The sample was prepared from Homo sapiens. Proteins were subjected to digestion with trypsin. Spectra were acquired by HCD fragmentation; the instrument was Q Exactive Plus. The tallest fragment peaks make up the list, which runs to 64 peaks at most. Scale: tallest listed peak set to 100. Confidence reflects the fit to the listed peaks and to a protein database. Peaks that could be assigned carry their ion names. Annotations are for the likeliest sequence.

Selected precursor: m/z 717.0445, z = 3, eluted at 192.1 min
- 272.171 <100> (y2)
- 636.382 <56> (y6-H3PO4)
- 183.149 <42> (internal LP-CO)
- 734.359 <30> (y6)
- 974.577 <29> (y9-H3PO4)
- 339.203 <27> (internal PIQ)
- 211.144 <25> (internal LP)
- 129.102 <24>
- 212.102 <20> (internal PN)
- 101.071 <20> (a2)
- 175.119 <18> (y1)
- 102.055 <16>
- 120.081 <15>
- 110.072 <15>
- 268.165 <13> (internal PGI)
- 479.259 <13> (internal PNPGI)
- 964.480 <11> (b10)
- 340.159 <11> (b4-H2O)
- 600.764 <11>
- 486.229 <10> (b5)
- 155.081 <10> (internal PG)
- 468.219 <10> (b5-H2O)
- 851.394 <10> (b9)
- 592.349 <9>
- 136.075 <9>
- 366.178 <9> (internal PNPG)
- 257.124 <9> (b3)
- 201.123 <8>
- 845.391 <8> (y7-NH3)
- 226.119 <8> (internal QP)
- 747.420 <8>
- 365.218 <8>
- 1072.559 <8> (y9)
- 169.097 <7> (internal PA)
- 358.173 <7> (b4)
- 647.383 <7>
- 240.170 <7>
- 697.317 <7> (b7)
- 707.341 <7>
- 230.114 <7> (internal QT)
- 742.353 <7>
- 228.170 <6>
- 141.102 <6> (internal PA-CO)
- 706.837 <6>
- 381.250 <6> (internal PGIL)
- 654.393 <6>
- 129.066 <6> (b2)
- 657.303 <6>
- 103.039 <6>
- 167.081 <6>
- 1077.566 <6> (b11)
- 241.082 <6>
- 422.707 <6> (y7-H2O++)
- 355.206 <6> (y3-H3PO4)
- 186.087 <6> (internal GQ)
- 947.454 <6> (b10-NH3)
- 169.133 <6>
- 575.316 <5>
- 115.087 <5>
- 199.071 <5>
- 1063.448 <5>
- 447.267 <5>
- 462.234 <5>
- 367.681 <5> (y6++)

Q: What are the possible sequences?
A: AGQTQPNPGILPIQPALT[Phospho]PR
Conf.: almost certain

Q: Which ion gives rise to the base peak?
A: Ion y2 is the peak at m/z 272.171: the last 2 residues (PR), charge 1+.

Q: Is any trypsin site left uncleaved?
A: Missed cleavages: none.